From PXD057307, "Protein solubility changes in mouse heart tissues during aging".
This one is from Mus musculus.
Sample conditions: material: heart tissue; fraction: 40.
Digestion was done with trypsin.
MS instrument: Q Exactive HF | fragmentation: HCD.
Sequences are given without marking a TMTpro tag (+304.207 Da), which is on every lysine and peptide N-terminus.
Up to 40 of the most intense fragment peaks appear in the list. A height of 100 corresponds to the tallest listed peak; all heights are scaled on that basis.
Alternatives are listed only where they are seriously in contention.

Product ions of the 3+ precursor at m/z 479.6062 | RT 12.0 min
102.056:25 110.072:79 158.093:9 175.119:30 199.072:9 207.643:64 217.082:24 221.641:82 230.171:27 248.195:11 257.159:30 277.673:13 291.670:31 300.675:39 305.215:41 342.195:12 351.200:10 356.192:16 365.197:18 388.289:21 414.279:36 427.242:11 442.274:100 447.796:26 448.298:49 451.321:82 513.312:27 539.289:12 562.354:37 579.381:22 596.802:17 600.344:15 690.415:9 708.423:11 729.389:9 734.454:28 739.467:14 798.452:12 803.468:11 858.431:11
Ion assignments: y1+ +K = 451.321, y2+ +Q = 579.381, y3+ +E = 708.423, b1+ +H = 442.274, b1++ = 221.641, b2+ +A = 513.312, b2++ = 257.159, b3+ +S = 600.344, b3++ = 300.675, b4+ +E = 729.389, b4++ = 365.197, b5+ +E = 858.431, y2-NH3+ = 562.354, y3-H2O+ = 690.415, b3-H2O++ = 291.670, b4-H2O++ = 356.192, a1+ = 414.279, SE-H2O internal = 199.072, SE internal = 217.082, imm(E) = 102.056, imm(H) = 110.072, tag ion = 305.215
ID: HASEEQK
ID confidence: confident, 99%
Runners-up: -
Precursor error: +3.6 ppm
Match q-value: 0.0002
Stretches of unproven order: none